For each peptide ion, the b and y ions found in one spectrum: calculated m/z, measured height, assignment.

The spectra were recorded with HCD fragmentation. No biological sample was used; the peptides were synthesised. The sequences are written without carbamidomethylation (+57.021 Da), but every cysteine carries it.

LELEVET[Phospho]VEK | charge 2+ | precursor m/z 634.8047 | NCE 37
147.113 539 y1+
243.134 999 b2+
276.155 110 y2+
356.218 110 b3+
375.224 130 y3+
784.349 150 y6+
1026.475 90 y8+

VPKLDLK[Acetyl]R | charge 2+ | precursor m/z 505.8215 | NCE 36
175.119 210 y1+
197.128 90 b2+
325.223 20 b3+
345.224 40 y2+
407.761 280 y6++
438.307 30 b4+
456.287 609 y7++
458.309 330 y3+
573.336 390 y4+
686.420 999 y5+
814.515 509 y6+
911.567 190 y7+

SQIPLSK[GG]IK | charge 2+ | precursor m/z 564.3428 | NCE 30
147.113 20 y1+
216.098 979 b2+
329.182 120 b3+
400.255 150 y6++
456.797 40 y7++
502.335 20 y3+
589.367 70 y4+
702.451 40 y5+
799.504 999 y6+
912.588 130 y7+

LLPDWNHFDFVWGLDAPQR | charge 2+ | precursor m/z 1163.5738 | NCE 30
175.119 120 y1+
227.175 70 b2+
303.178 30 y2+
400.230 220 y3+
471.267 999 y4+
586.294 160 y5+
699.378 40 y6+
756.400 350 y7+
794.389 50 y13++
942.479 509 y8+
944.450 170 y15++
1041.548 180 y9+
1050.490 739 y17++
1188.616 330 y10+
1303.643 300 y11+
1384.668 50 b11+
1450.711 340 y12+
1587.770 150 y13+

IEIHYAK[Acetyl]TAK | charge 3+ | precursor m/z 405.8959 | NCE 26
147.113 90 y1+
218.150 50 y2+
243.134 110 b2+
319.198 60 y3+
430.735 999 y7++
487.277 290 y8++
489.303 90 y4+
493.277 20 b4+
551.798 569 y9++
560.340 280 y5+
723.404 579 y6+
860.462 170 y7+

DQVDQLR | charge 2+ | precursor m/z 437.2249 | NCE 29
175.119 330 y1+
244.093 639 b2+
288.203 100 y2+
343.161 60 b3+
416.262 350 y3+
531.289 759 y4+
630.357 999 y5+

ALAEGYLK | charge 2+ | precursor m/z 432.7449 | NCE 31
147.113 80 y1+
185.128 320 b2+
256.166 30 b3+
260.197 180 y2+
423.260 40 y3+
480.282 230 y4+
609.324 190 y5+
680.361 999 y6+
793.445 60 y7+